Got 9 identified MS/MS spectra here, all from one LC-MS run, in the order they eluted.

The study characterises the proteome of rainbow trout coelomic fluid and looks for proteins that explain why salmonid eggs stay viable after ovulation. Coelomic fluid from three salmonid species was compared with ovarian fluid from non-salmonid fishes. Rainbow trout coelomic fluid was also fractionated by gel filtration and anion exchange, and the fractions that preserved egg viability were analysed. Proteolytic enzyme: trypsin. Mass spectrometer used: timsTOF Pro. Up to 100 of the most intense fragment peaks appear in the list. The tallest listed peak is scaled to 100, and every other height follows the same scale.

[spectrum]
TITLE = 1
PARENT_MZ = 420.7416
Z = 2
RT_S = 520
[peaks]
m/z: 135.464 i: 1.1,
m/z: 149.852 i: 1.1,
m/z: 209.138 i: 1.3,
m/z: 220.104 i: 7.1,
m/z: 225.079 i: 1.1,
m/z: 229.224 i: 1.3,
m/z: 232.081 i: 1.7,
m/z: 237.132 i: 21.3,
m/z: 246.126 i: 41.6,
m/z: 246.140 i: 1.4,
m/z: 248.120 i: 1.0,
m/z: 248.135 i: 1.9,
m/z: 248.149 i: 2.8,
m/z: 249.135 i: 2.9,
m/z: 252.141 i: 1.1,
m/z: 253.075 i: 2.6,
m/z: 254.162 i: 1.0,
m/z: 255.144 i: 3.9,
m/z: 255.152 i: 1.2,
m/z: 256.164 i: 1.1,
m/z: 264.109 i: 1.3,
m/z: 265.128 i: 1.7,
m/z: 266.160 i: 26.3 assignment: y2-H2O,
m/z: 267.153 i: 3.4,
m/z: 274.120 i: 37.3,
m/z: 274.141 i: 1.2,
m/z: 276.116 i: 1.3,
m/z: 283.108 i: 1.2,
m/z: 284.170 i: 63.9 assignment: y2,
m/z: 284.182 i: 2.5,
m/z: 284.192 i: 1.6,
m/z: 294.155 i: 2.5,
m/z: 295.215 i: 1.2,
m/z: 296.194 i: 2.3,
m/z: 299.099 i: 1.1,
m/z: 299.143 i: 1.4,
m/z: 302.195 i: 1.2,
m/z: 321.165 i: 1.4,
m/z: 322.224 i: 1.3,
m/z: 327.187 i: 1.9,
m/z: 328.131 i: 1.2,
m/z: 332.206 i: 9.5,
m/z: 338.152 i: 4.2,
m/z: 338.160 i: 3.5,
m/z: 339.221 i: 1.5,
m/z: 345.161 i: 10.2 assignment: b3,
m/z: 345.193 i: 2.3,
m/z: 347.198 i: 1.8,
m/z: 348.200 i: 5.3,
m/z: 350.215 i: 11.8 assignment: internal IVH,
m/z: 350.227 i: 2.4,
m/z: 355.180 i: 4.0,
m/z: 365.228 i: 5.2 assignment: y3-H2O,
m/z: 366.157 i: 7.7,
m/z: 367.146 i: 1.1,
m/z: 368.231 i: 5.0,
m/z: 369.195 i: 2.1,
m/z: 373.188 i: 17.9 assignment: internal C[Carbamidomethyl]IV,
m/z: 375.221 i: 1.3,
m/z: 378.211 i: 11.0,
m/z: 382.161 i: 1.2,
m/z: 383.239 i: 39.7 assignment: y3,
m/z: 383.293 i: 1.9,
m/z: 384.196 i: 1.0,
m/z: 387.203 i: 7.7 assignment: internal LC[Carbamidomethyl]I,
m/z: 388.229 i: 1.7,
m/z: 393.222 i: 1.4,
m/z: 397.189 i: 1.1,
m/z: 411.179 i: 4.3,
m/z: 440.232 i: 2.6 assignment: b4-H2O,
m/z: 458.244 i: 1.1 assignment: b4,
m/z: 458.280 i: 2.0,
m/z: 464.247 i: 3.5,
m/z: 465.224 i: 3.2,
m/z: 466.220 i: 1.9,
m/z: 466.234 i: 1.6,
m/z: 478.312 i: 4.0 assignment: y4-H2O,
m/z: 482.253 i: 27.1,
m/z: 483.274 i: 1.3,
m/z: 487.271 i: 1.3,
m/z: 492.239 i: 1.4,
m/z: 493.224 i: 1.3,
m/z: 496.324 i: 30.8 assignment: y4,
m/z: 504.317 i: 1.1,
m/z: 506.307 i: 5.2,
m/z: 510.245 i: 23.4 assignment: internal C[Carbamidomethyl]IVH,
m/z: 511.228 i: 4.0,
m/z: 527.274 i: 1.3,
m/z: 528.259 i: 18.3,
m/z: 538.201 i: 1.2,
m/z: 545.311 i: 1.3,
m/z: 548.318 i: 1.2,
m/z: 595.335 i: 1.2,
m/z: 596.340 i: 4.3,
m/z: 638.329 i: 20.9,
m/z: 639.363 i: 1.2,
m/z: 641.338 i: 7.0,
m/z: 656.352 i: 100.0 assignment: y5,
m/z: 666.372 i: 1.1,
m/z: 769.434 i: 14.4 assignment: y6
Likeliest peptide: ALC[Carbamidomethyl]IVHK (confidence 95%)
Chemical formula: C37H65N11O9S
Calculated monoisotopic mass: 839.4687 Da
Measured neutral mass: 839.469 Da

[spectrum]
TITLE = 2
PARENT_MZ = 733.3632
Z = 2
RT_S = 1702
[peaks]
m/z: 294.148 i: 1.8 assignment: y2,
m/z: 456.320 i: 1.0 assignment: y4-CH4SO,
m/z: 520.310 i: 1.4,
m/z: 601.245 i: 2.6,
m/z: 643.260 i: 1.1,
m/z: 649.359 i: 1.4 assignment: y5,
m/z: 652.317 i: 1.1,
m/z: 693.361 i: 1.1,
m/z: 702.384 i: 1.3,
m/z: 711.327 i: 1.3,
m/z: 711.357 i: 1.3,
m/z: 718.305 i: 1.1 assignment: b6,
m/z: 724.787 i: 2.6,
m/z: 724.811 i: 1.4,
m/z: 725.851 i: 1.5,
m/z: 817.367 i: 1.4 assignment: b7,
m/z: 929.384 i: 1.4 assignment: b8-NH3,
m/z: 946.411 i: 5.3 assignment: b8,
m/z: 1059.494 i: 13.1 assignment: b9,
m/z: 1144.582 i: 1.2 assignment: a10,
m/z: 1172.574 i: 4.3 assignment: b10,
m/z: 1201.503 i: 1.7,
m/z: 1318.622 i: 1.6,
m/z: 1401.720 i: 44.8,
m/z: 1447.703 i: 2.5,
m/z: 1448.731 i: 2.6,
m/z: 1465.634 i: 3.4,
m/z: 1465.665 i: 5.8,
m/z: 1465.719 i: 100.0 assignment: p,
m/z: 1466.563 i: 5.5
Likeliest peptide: REDETSVELIM[Oxidation]K (confidence 90%)
Chemical formula: C60H104N16O24S
Calculated monoisotopic mass: 1464.7130 Da
Measured neutral mass: 1464.712 Da

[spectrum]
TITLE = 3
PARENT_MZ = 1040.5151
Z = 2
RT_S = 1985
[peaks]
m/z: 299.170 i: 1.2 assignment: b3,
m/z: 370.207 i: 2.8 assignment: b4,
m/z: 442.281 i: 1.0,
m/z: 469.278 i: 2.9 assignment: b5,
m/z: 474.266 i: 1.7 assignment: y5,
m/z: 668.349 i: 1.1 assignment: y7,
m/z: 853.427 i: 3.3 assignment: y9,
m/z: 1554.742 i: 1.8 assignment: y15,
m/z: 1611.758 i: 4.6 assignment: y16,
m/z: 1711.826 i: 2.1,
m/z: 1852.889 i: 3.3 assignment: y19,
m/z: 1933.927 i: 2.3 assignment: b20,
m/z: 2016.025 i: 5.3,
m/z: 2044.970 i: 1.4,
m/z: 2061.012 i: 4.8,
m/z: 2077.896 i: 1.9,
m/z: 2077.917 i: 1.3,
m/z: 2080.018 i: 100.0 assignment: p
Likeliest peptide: VQAAVGPM[Oxidation]TENLGQGHGQAAK (confidence 90%)
Chemical formula: C86H142N28O30S
Calculated monoisotopic mass: 2079.0167 Da
Measured neutral mass: 2079.016 Da

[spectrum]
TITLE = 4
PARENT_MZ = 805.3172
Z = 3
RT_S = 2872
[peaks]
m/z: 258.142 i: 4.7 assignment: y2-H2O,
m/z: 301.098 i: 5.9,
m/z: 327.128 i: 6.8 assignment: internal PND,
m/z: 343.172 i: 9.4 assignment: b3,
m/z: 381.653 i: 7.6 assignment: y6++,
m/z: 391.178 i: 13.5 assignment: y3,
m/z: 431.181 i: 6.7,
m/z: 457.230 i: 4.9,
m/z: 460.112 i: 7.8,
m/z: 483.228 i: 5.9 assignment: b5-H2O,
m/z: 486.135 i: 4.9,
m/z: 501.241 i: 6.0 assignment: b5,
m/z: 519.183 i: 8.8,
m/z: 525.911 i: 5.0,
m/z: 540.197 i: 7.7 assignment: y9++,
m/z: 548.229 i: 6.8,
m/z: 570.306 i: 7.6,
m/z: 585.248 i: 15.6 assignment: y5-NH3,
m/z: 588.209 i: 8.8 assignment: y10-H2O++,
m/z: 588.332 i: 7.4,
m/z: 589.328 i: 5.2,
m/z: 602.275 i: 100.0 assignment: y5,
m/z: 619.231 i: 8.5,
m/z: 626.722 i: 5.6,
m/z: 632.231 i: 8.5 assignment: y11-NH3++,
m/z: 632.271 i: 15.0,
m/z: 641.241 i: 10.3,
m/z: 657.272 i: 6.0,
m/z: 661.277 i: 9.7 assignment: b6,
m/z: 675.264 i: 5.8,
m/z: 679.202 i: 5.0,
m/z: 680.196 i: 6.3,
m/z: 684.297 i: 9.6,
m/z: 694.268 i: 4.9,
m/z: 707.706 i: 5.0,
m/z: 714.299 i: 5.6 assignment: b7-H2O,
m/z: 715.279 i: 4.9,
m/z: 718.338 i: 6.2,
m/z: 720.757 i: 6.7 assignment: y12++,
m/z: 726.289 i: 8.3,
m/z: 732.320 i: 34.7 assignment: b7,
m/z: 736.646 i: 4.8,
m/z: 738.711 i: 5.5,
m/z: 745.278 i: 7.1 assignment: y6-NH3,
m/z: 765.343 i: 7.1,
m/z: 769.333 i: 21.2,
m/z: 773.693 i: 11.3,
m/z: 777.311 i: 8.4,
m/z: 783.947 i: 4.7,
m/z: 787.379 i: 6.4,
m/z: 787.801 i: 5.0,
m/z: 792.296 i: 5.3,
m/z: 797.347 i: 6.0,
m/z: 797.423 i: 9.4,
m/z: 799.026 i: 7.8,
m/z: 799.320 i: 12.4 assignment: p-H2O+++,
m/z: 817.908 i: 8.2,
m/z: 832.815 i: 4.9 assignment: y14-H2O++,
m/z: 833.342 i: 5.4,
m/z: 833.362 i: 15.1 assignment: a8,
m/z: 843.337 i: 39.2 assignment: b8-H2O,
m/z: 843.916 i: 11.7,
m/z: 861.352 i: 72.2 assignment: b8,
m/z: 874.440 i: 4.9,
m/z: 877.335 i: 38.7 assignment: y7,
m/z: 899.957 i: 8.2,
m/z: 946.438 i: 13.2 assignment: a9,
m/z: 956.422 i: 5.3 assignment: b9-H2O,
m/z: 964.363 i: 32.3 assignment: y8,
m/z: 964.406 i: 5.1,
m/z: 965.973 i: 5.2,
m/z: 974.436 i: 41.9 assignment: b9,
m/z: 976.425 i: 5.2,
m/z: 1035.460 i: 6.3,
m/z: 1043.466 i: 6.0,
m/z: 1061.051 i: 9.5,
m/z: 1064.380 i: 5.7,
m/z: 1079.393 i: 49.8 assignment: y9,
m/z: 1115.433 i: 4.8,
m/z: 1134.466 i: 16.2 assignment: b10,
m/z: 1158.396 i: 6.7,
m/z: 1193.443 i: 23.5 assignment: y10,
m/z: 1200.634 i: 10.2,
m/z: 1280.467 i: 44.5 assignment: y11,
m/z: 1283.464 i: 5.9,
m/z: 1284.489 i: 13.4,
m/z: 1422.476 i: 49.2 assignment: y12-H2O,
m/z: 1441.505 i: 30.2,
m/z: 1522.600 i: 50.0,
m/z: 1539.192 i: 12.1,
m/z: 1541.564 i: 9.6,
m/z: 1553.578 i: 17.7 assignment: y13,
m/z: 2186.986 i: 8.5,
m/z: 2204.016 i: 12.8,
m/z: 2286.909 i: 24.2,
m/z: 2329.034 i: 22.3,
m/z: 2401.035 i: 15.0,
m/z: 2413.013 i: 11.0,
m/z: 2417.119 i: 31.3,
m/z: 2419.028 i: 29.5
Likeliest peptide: WGVGTC[Carbamidomethyl]AELC[Carbamidomethyl]SNDSDC[Carbamidomethyl]PNDEK (confidence 98%)
Chemical formula: C95H144N28O40S3
Calculated monoisotopic mass: 2412.9257 Da
Measured neutral mass: 2412.930 Da

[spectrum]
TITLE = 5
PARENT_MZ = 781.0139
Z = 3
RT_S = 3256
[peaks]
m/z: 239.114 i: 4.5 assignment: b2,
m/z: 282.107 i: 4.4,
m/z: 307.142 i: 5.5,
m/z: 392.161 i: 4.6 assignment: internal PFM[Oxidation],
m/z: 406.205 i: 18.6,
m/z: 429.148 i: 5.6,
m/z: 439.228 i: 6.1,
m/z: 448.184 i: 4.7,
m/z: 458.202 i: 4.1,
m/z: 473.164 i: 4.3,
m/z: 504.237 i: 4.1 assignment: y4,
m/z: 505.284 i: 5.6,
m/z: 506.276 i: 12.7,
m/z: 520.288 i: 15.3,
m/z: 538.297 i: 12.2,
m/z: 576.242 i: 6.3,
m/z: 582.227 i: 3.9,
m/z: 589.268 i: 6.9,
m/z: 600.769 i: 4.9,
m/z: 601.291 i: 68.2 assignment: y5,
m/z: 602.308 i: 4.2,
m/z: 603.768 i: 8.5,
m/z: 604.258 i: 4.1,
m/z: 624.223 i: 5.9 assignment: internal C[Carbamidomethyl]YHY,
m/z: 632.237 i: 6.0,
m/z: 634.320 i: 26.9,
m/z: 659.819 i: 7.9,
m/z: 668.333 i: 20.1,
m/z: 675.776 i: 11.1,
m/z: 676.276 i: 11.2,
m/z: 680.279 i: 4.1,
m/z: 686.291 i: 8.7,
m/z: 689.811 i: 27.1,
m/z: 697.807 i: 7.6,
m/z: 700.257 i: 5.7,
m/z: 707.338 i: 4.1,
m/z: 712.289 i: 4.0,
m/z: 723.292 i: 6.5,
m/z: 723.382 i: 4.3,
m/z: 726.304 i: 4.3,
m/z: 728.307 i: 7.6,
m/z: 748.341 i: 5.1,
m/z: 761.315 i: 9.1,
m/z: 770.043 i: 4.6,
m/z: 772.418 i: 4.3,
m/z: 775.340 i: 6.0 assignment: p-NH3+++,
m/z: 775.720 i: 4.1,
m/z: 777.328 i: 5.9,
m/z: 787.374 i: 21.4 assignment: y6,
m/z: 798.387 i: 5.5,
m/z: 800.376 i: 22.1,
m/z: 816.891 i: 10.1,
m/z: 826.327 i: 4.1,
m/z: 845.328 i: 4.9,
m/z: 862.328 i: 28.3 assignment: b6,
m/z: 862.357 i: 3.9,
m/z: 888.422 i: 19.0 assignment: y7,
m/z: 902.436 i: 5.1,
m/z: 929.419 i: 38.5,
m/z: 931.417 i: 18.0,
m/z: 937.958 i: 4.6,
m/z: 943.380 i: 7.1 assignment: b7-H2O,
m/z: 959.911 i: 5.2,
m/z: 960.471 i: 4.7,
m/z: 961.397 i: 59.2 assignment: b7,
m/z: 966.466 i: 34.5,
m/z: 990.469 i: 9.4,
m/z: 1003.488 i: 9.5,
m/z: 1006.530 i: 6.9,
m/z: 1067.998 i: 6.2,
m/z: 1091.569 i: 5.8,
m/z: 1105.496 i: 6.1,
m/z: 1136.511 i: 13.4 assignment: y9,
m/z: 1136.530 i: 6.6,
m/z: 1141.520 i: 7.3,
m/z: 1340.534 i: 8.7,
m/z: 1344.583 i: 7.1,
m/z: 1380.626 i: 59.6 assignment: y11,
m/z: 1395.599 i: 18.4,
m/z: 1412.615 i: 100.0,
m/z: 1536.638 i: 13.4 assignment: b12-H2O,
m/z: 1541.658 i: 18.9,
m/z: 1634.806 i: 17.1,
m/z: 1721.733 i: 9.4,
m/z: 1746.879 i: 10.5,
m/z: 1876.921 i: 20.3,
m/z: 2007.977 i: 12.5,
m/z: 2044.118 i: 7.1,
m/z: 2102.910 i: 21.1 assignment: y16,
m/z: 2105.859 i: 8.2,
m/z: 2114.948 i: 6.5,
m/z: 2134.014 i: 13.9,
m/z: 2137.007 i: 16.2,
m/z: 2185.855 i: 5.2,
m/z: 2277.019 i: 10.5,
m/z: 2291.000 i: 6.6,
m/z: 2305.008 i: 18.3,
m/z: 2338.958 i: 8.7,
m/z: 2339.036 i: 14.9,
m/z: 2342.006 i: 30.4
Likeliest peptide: THC[Carbamidomethyl]YHYVPFM[Oxidation]TTWPEAER (confidence 90%)
Chemical formula: C106H145N27O30S2
Calculated monoisotopic mass: 2340.0092 Da
Measured neutral mass: 2340.020 Da

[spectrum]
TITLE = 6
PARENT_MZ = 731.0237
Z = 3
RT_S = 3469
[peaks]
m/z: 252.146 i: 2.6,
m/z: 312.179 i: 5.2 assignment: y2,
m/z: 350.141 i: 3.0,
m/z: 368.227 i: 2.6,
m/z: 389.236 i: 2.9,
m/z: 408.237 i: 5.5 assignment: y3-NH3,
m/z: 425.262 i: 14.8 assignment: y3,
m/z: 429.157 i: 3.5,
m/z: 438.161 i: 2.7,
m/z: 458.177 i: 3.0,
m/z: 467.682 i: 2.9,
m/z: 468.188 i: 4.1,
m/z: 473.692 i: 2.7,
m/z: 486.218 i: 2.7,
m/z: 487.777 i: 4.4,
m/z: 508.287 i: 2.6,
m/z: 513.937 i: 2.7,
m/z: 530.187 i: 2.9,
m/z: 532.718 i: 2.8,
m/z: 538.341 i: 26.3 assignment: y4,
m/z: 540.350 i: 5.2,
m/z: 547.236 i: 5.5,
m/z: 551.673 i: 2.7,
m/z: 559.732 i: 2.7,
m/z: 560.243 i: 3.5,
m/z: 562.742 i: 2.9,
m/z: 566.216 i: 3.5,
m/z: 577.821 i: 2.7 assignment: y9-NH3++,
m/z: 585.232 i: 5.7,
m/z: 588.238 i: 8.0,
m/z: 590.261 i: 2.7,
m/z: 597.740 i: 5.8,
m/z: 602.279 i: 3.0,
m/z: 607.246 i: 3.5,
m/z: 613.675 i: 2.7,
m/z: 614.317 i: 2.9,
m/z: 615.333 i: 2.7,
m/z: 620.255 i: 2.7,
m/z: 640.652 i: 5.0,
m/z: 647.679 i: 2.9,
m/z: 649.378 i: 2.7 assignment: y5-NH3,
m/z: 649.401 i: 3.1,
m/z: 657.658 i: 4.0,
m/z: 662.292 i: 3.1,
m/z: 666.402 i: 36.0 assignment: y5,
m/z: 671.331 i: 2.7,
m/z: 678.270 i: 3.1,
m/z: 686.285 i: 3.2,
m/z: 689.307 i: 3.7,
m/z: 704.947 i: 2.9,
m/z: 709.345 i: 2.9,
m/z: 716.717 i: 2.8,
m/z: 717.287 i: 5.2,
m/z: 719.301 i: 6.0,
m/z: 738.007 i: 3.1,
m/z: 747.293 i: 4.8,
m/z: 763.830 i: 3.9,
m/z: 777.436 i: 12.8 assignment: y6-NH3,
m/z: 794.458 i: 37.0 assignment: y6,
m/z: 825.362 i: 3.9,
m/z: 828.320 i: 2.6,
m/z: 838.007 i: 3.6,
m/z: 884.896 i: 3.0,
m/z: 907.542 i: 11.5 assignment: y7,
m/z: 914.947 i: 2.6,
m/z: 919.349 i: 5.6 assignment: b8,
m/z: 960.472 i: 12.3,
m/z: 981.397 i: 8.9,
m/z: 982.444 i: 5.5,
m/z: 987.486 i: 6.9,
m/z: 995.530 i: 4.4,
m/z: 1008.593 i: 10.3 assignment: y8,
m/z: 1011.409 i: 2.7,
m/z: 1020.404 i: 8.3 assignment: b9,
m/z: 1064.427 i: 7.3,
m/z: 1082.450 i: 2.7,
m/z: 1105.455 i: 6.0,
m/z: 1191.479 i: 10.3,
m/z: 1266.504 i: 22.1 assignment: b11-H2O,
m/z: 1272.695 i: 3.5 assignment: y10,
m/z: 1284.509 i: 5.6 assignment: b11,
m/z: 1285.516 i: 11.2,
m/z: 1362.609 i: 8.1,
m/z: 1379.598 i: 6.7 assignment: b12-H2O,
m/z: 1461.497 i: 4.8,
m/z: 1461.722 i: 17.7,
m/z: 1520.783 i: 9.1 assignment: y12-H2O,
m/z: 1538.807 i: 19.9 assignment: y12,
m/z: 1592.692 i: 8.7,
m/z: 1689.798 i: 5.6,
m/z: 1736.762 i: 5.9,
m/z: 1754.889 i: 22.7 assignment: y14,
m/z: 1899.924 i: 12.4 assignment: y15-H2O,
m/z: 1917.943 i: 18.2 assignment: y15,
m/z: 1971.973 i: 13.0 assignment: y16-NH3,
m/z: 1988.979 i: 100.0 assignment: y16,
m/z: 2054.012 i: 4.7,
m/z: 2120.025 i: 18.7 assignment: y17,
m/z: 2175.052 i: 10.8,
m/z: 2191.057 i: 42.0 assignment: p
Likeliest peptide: AMAYSEHETYTLQQLIHR (confidence 99%)
Chemical formula: C96H147N27O30S
Calculated monoisotopic mass: 2190.0528 Da
Measured neutral mass: 2190.049 Da

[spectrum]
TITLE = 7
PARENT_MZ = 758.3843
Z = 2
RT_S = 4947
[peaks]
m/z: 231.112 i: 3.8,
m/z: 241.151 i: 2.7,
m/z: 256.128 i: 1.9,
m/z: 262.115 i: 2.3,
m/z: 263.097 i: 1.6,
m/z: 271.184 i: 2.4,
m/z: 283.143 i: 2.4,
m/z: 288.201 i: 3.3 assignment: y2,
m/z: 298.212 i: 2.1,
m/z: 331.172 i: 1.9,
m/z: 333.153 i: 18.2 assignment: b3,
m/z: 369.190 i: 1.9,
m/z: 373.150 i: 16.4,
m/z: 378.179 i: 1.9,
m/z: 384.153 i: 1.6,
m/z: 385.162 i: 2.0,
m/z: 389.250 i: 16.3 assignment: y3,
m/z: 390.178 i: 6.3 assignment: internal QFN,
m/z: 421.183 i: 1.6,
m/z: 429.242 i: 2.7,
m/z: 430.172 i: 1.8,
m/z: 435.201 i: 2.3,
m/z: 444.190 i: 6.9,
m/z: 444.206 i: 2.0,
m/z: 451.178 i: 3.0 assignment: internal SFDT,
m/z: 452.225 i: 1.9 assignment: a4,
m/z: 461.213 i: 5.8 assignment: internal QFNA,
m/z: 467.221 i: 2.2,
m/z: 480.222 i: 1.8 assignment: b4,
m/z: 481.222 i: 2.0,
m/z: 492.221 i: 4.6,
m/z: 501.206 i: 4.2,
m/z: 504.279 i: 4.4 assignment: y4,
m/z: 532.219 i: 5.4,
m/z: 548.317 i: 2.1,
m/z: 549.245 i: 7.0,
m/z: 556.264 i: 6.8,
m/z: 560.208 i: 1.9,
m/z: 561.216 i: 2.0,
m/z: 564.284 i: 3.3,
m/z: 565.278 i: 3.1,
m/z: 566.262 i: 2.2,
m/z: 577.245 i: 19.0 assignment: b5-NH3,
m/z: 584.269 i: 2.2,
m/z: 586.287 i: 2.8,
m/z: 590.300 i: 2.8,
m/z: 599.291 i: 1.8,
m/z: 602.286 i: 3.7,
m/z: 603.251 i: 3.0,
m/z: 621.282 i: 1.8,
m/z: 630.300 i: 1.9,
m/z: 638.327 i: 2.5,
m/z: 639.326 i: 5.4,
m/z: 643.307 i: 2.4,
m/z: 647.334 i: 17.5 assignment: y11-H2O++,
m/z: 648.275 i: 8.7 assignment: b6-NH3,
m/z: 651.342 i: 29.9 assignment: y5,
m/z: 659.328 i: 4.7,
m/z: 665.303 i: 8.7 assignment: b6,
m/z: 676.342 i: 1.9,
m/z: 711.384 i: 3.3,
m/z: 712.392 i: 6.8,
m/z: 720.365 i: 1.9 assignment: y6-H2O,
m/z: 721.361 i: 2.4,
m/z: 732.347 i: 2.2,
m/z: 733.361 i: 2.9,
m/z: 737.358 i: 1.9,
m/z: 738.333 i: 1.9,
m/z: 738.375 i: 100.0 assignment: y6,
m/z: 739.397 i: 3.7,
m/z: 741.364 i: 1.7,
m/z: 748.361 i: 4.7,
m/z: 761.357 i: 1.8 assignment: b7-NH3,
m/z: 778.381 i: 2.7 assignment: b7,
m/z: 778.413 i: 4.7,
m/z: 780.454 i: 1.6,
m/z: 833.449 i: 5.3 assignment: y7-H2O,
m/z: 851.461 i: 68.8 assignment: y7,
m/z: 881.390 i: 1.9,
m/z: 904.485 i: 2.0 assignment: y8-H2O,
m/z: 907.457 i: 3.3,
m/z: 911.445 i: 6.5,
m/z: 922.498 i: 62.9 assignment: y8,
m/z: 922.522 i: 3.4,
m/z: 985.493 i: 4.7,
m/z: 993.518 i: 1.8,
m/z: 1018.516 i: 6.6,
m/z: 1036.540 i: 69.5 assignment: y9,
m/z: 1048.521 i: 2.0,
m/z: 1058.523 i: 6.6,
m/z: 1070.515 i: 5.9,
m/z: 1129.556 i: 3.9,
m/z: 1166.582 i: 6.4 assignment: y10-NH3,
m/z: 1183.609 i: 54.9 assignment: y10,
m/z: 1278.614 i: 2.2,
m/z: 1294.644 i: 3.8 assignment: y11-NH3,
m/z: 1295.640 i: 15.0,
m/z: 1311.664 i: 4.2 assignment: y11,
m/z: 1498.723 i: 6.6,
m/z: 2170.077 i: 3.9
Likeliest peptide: GFQFNALSFDTLR (confidence 99%)
Chemical formula: C70H102N18O20
Calculated monoisotopic mass: 1514.7518 Da
Measured neutral mass: 1514.754 Da
Apparently also in the isolation window: LLAFYETISQAMK/2 at m/z 757.90, with b3 (298.212); y7 (778.413); y8 (907.457); y9 (1070.515)

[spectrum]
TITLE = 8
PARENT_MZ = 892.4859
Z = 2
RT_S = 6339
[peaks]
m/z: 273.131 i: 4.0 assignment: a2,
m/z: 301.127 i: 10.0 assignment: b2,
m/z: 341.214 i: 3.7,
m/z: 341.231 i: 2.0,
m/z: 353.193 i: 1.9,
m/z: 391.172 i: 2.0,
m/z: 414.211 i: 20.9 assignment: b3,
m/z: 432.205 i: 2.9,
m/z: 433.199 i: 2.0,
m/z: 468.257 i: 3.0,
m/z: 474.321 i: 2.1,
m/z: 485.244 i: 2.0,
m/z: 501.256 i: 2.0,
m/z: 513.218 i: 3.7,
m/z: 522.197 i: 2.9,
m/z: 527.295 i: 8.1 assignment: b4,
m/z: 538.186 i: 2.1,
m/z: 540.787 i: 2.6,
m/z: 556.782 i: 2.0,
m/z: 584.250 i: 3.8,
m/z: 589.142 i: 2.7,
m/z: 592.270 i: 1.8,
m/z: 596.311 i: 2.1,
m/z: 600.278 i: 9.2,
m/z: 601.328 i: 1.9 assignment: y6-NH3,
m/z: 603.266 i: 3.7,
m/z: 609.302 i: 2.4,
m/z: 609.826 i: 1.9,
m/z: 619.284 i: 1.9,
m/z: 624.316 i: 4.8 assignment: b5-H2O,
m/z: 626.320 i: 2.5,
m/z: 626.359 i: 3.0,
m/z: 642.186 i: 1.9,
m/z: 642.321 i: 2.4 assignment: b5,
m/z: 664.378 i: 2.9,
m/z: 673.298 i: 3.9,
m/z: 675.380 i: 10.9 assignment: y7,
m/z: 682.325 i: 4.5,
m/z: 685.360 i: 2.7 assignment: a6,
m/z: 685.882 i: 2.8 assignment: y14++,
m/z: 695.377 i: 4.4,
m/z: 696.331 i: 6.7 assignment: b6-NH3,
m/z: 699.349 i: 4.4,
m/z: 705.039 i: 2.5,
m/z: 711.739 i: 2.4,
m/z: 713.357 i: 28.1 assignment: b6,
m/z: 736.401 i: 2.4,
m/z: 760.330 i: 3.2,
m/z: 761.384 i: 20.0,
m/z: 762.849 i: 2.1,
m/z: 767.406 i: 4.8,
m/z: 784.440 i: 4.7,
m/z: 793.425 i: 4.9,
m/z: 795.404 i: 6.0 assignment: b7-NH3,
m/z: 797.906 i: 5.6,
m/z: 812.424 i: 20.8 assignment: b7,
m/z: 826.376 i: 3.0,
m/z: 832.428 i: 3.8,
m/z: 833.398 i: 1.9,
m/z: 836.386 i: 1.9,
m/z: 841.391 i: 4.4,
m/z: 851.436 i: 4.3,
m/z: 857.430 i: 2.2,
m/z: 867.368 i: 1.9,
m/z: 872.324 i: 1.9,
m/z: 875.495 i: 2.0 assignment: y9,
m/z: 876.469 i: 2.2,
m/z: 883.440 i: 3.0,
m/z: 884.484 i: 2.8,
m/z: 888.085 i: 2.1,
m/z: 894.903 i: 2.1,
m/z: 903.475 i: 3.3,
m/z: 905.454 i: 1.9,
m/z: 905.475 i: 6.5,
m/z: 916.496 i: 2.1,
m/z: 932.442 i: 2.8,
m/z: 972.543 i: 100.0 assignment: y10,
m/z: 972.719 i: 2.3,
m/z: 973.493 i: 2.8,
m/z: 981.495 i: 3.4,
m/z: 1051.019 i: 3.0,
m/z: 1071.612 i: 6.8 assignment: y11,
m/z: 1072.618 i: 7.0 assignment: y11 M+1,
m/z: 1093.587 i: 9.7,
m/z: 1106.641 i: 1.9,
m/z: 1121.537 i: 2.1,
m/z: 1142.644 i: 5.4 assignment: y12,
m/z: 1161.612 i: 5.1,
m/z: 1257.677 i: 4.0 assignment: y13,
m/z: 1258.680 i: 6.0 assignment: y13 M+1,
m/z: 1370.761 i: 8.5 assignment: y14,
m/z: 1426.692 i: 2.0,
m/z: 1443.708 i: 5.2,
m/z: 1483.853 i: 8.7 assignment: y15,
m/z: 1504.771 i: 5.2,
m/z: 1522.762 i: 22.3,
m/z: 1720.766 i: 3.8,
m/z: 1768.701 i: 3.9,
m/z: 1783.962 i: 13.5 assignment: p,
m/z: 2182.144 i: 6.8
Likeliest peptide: NWILDAVPSIGSSVAVR (confidence 99%)
Chemical formula: C80H130N22O24
Calculated monoisotopic mass: 1782.9628 Da
Measured neutral mass: 1782.957 Da

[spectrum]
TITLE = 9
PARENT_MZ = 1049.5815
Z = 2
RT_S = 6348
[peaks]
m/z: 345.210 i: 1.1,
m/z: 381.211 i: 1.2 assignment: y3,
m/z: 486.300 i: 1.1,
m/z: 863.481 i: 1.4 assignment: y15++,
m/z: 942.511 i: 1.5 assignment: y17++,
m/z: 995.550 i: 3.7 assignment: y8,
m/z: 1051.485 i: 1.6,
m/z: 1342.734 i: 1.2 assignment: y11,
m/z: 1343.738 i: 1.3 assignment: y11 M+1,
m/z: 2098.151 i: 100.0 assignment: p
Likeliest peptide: LTSALAAQFSIPIKFEYAK (confidence 90%)
Chemical formula: C100H156N22O27
Calculated monoisotopic mass: 2097.1510 Da
Measured neutral mass: 2097.148 Da